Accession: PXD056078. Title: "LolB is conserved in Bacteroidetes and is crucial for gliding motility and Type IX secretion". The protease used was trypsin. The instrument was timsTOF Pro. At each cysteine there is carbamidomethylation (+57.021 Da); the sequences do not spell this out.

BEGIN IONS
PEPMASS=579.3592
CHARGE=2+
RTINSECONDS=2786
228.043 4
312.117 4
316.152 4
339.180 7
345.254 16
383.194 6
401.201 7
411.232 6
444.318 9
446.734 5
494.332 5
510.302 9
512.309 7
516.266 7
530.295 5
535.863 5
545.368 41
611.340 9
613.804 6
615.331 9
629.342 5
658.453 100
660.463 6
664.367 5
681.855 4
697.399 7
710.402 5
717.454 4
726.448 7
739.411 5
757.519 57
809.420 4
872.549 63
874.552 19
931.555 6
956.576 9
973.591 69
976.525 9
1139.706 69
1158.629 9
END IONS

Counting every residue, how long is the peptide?
Residue count: 11.

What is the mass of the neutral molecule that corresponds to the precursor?
1156.704 Da, obtained as 2 × (m/z − 1.00728).

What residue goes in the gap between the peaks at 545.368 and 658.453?
A difference of 113.085 is observed; it matches leucine or isoleucine (L/I), residue mass 113.084.

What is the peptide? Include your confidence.
ALTDVITVVVK
Estimated probability: 0.99

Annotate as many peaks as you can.
316.152: int TDV, 345.254: y3, 383.194: b4-H2O, 401.201: b4, 444.318: y4, 545.368: y5, 658.453: y6, 757.519: y7, 872.549: y8, 956.576: y9-NH3, 973.591: y9

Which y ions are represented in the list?
y3, y4, y5, y6, y7, y8 and y9.